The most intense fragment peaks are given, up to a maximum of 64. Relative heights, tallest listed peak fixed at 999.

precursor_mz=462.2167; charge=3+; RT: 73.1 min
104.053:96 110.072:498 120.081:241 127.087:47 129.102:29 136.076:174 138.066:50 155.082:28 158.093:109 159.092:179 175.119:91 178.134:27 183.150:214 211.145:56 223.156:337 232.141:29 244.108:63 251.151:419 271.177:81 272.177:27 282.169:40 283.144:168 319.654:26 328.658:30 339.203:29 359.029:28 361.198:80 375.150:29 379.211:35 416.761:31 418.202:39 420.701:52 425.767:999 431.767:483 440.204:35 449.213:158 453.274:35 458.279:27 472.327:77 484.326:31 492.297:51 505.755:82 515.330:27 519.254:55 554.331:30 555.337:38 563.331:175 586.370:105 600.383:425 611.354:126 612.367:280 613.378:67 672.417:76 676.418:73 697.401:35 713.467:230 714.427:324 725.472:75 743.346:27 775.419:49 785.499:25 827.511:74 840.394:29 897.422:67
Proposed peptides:
1) MGWLGPSHTGEGR (0.90)
Modifications: none
Calculated monoisotopic mass: 1383.6354 Da
Error: -5.1 ppm
Matched intensity: 21%
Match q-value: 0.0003
Protein: RING-type E3 ubiquitin transferase (TRIM24, A0A8V0YII6)
Position in protein: 707-719
Protein's organism: Gallus gallus
Order not shown by the fragments: M1-W3, G10-E11
Identified fragments:
| m/z | ion |
|---|---|
| 104.053 | imm M |
| 110.072 | imm H |
| 158.093 | y1-NH3 |
| 159.092 | imm W |
| 175.119 | y1 |
| 232.141 | y2 |
| 319.654 | y6-H2O++ |
| 328.658 | y6++ |
| 375.150 | b3 |
| 418.202 | y4 |
| 420.701 | y8++ |
| 440.204 | y9-H2O++ |
| 449.213 | y9++ |
| 505.755 | y10++ |
| 519.254 | y5 |
| 743.346 | y7 |
| 840.394 | y8 |
| 897.422 | y9 |

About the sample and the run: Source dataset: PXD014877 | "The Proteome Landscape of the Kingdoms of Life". A survey of the proteomes of about 100 taxonomically diverse organisms from all kingdoms of life (bacteria, archaea, protists, fungi, plants, animals), measured with one standardized workflow using a microstructured chromatography column. Eukaryotic digests were split into 8 high-pH reversed-phase fractions, while prokaryotes were measured as single runs. The data are used to compare proteome composition across species and to train peptide property prediction. Recorded for this sample: organism: Gallus gallus; fraction: high-pH fraction 7. Protein digestion was performed with trypsin. These are HCD spectra acquired on Q Exactive.